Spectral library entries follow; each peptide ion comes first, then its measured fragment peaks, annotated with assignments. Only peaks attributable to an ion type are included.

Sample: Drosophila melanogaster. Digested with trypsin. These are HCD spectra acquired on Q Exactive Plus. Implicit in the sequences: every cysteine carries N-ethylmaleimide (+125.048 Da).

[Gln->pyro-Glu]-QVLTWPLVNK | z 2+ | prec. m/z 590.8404
84.05	7	a1
84.08	15	imm(K-17)
86.10	100	imm(L/I)
87.06	5	imm(N)
101.07	8	imm(Q)
129.10	25	y1-18
130.09	6	y1-17
147.11	8	y1
159.09	12	imm(W)
183.11	4	a2
183.15	5	PL-28 internal
187.14	9	LT-28 internal
197.13	5	LT-18 internal
211.14	3	PL internal
215.14	9	LT internal
260.14	5	TW-28 internal
261.16	11	y2
288.13	3	TW internal
310.21	4	PLV internal
324.19	5	b3
360.22	5	y3
407.23	10	b4-18
425.24	16	b4
570.36	42	y5
593.31	11	b5-18
756.44	13	y6
857.49	4	y7
Match probability: 99%

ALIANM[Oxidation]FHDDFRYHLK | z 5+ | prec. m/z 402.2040
147.11	21	y1
157.13	100	a2
185.13	33	b2
186.09	12	AN internal
260.20	11	y2
285.13	5	FH internal
288.50	29	y6^3
333.12	5	ANM[Oxidation] internal
368.12	8	HDD internal
432.25	93	y6^2
537.59	5	b13^3
546.92	9	y12^3
547.28	13	y8^2
570.60	11	y13^3
570.93	17	y13^3 M+1
604.30	12	FRYH internal
615.81	28	y9^2
689.34	25	y10^2
730.86	14	y11-64^2
762.86	6	y11^2
819.88	5	y12^2
Match probability: 99%

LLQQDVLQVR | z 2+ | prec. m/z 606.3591
84.05	41	imm(Q-17)
86.10	100	imm(L/I)
88.04	6	imm(D)
101.07	49	imm(Q)
175.12	34	y1
199.18	61	a2
227.18	28	b2
242.15	14	LQ internal
257.12	9	QQ internal
274.19	14	y2
355.23	9	b3
402.25	22	y3
484.27	73	y8-18^2
493.27	9	y8^2
515.33	42	y4
614.40	20	y5
729.43	32	y6
857.48	55	y7
968.52	14	y8-17
985.54	39	y8
Match probability: 99%

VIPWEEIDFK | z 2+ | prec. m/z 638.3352
102.06	5	imm(E)
120.08	29	imm(F)
129.10	40	y1-18
130.09	20	y1-17
147.11	34	y1
159.09	6	imm(W)
185.17	100	a2
213.16	42	b2
256.14	10	PW-28 internal
284.14	15	PW internal
294.18	30	y2
413.18	7	PWE internal
532.26	71	y8^2
542.23	6	PWEE internal
651.33	5	y5
770.34	15	PWEEID internal
780.38	22	y6
966.46	15	y7
1063.50	25	y8
Match probability: 99%